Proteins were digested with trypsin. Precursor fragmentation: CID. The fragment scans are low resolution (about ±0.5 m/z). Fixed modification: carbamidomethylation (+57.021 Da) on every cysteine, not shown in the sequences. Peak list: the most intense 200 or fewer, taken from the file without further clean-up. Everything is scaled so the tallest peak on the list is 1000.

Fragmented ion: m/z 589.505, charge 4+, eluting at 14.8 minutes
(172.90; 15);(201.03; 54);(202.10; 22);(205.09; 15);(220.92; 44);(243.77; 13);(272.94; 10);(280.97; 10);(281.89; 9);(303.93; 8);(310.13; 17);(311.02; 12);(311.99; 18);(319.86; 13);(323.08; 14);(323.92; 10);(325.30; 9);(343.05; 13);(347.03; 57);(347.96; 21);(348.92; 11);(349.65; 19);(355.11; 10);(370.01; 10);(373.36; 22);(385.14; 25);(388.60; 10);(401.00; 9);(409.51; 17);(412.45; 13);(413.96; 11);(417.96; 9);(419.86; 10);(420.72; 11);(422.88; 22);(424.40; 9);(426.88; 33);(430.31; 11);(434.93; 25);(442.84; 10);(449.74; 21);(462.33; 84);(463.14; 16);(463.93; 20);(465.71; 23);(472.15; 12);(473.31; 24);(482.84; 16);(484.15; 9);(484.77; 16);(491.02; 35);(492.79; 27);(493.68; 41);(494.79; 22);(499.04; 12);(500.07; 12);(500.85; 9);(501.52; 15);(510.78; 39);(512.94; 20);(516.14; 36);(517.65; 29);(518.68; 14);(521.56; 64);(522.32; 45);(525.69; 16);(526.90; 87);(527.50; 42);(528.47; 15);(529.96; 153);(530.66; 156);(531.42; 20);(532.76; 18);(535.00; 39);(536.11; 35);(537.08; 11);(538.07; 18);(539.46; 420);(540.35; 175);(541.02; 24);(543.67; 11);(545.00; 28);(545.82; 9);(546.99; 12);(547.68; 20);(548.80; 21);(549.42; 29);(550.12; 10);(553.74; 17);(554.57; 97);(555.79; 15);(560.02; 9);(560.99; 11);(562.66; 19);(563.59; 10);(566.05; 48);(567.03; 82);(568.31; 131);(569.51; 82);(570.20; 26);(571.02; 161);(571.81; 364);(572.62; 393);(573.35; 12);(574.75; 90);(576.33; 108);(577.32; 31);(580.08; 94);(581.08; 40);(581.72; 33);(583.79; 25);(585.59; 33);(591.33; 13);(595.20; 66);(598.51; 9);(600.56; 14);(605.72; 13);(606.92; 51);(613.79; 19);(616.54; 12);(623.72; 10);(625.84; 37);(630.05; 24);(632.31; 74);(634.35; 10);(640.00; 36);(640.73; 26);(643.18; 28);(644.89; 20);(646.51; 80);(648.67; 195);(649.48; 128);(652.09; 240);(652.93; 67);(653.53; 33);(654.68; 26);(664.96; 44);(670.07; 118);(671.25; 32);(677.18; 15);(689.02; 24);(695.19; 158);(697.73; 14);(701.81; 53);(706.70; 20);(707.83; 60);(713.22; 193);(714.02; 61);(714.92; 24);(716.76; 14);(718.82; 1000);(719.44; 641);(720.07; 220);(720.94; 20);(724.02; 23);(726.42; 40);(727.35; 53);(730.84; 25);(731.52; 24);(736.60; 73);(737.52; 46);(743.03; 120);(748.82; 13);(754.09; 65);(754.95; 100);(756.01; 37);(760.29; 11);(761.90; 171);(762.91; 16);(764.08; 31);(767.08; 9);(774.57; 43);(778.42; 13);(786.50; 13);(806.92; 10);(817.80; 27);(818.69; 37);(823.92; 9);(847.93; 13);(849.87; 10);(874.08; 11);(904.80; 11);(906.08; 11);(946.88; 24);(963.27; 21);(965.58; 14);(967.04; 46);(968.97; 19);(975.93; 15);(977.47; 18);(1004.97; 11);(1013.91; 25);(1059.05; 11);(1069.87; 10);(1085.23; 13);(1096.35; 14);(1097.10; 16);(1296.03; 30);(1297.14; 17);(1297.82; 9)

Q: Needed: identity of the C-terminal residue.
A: Lysine, i.e. K.

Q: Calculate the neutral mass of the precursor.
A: M = (m/z − 1.00728) × 4 = 2353.991 Da.

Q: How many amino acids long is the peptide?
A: Peptide length = 20 residues.

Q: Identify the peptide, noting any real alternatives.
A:
#1 AEAEHDRDQDEPNKEEDAEK [99%]

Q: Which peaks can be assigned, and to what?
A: y4 (462.33), y6 (720.07), y9²⁺ (530.66), y11²⁺ (652.09), y14³⁺ (568.31), y18³⁺ (719.44), b2 (201.03), b9²⁺ (526.90), b11²⁺ (648.67), y4 13C (463.14), y6 13C (720.94)

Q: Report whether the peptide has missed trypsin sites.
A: 2 (after R7 and K14).

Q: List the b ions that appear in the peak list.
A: b2, b9 and b11.